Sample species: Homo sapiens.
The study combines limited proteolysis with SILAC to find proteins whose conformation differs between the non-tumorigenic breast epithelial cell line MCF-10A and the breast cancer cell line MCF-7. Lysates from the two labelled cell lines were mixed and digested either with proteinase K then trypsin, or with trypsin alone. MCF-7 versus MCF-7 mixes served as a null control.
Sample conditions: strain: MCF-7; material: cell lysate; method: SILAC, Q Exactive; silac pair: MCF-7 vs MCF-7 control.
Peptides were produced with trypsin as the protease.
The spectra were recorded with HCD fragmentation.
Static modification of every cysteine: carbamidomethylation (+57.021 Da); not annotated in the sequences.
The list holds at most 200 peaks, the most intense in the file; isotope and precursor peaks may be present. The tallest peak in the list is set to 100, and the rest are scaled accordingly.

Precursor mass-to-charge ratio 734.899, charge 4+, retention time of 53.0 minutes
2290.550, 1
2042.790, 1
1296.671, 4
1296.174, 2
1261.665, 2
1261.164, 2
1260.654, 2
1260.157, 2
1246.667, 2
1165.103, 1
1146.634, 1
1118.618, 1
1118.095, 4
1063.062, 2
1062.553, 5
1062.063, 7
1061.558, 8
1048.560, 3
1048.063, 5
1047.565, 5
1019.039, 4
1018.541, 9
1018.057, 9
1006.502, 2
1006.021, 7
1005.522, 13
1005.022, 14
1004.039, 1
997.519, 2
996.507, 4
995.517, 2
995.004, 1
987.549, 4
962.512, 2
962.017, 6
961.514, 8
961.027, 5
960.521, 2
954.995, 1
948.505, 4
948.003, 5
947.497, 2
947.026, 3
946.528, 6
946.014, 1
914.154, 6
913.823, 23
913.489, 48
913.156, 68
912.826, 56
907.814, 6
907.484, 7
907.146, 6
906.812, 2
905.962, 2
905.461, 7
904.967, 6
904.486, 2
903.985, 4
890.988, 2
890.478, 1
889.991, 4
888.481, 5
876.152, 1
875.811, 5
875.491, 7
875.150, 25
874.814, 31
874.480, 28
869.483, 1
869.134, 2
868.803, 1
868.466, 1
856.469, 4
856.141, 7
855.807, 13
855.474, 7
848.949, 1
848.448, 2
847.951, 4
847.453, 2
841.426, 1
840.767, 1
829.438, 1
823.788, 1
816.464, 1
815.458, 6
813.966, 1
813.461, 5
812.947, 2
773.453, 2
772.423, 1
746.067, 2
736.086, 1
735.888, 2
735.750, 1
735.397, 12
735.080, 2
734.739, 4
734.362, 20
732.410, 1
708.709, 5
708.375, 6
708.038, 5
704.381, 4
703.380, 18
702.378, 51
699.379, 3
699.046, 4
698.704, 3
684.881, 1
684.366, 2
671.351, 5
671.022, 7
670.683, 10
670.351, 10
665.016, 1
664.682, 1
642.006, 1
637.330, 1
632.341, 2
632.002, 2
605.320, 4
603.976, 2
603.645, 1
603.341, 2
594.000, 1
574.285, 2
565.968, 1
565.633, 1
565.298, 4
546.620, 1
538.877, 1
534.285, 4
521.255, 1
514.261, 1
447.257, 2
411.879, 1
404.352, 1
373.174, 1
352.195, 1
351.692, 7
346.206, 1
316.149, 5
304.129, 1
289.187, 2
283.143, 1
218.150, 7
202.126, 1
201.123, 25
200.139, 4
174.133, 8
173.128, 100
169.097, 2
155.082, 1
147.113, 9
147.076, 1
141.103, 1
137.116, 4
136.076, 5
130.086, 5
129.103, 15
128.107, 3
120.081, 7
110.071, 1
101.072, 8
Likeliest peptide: TVDGPSGKLWRDGRGALQNIIPASTGAAK
P(correct): 0.99
Mods: none | Calculated monoisotopic mass: 2935.5628 Da | Share of listed intensity explained: 72% | Precursor neutral mass: 2935.567 Da
Ions assigned:
mz,ion
101.072,imm Q
129.103,y1-H2O
130.086,y1-NH3
141.103,int. PA-CO
147.113,y1
155.082,int. GP
169.097,int. PA
173.128,a2
174.133,a2 13C
200.139,y2-H2O
201.123,b2
202.126,b2 13C
218.150,y2
289.187,y3
316.149,b3
346.206,y4
351.692,y8++
352.195,y8++ 13C
373.174,b4
447.257,y5
534.285,y6
605.320,y7
670.351,b19+++
670.683,b19+++ 13C
671.022,b19+++ 13C2
671.351,b19+++ 13C3
684.366,y8-H2O
702.378,y8
703.380,y8 13C
704.381,y8 13C2
708.038,b20+++
708.375,b20+++ 13C
708.709,b20+++ 13C2
732.410,y21+++
812.947,y17++
815.458,y9
816.464,y9 13C
855.474,y25+++
855.807,y25+++ 13C
856.141,y25+++ 13C2
856.469,y25+++ 13C3
874.480,y26+++
874.814,y26+++ 13C
875.150,y26+++ 13C2
875.491,y26+++ 13C3
907.146,b27+++
907.484,b27+++ 13C
907.814,b27+++ 13C2
912.826,y27+++
913.156,y27+++ 13C
913.489,y27+++ 13C2
913.823,y27+++ 13C3
948.003,b18++
948.505,b18++ 13C
996.507,b19-NH3++
1005.022,b19++
1005.522,b19++ 13C
1006.021,b19++ 13C2
1061.558,b20++
1062.063,b20++ 13C
1118.095,b21++
1296.174,b25++
1296.671,b25++ 13C